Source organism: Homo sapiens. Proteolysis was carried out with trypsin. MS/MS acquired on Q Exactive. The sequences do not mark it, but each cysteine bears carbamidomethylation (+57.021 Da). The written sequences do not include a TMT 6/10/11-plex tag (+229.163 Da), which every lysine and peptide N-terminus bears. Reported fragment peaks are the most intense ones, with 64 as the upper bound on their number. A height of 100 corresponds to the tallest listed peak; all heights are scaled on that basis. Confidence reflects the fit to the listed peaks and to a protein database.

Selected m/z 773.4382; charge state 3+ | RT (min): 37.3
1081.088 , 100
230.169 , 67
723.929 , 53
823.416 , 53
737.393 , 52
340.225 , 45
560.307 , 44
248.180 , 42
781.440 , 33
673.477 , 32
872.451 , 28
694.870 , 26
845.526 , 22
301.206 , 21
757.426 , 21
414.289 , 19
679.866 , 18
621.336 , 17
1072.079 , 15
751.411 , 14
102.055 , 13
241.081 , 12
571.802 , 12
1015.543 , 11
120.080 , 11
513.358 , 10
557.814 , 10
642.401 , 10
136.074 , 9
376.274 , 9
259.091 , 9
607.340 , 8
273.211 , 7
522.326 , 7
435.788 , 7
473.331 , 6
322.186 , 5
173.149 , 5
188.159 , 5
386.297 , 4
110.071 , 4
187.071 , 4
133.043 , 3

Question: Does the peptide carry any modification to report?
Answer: No, none.

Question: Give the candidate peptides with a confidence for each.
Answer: AIVEDDEKDGDKIAI
How sure: firm
Not ruled out: none in contention

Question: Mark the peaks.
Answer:
102.055,immonium E
230.169,cleaved tag
273.211,a1
301.206,b1
386.297,a2
414.289,b2
513.358,b3
642.401,b4
673.477,y4
723.929,y9^2
737.393,b9^2
757.426,b5
781.440,y10^2
823.416,b11^2
845.526,y6
872.451,b6

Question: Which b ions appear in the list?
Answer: b1, b2, b3, b4, b5, b6, b9 and b11.